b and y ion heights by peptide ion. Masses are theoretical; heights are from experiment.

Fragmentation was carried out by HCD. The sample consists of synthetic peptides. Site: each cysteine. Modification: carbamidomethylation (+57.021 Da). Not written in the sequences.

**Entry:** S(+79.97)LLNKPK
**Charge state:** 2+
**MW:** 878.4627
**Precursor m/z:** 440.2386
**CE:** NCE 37
712.472:9 [y6]
599.388:78 [y5]
486.303:62 [y4]
394.174:2 [b3]
372.261:21 [y3]
356.739:2 [y6++]
300.197:8 [y5++]
281.090:3 [b2]
244.166:100 [y2]
147.113:19 [y1]

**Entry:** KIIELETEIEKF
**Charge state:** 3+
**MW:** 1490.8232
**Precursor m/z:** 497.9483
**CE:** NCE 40
956.530:2 [b8]
827.487:4 [b7]
766.398:13 [y6]
726.440:13 [b6]
665.350:13 [y5]
597.397:36 [b5]
536.308:28 [y4]
484.313:43 [b4]
423.224:32 [y3]
355.270:21 [b3]
294.181:100 [y2]
268.658:4 [y4++]
242.186:6 [b2]
166.086:30 [y1]

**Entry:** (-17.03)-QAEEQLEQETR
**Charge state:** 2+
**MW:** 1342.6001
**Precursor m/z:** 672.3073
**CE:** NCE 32
1032.496:7 [y8]
903.453:28 [y7]
775.394:82 [y6]
682.304:13 [b6]
662.310:100 [y5]
569.220:18 [b5]
533.268:63 [y4]
441.162:32 [b4]
405.209:31 [y3]
388.201:2 [y6++]
312.119:37 [b3]
276.167:39 [y2]
183.076:17 [b2]
175.119:17 [y1]

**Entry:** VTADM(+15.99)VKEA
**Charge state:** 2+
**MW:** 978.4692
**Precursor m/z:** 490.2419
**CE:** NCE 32
880.408:84 [y8]
779.360:100 [y7]
708.323:40 [y6]
593.296:18 [y5]
534.223:29 [b5]
446.261:15 [y4]
440.708:8 [y8++]
387.187:5 [b4]
347.193:53 [y3]
201.123:62 [b2]

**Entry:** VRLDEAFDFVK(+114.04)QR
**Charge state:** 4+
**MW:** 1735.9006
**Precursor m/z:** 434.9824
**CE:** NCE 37
1053.548:2 [y7]
946.463:13 [b8]
906.479:21 [y6]
831.436:3 [b7]
791.452:26 [y5]
684.367:43 [b6]
644.384:51 [y4]
613.330:81 [b5]
545.315:100 [y3]
484.288:83 [b4]
396.230:3 [y5++]
369.261:4 [b3]
322.696:3 [y4++]
307.169:2 [b5++]
303.178:36 [y2]
273.161:1 [y3++]
256.177:15 [b2]
242.648:3 [b4++]
175.119:22 [y1]

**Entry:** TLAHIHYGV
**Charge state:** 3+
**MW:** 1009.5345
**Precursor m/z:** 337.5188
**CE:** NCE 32
796.410:16 [y7]
725.373:22 [y6]
673.378:22 [b6]
588.314:34 [y5]
536.319:38 [b5]
475.230:88 [y4]
423.235:68 [b4]
398.709:38 [y7++]
363.190:93 [y6++]
338.171:48 [y3]
337.193:26 [b6++]
215.139:32 [b2]
175.108:92 [y2]
118.086:100 [y1]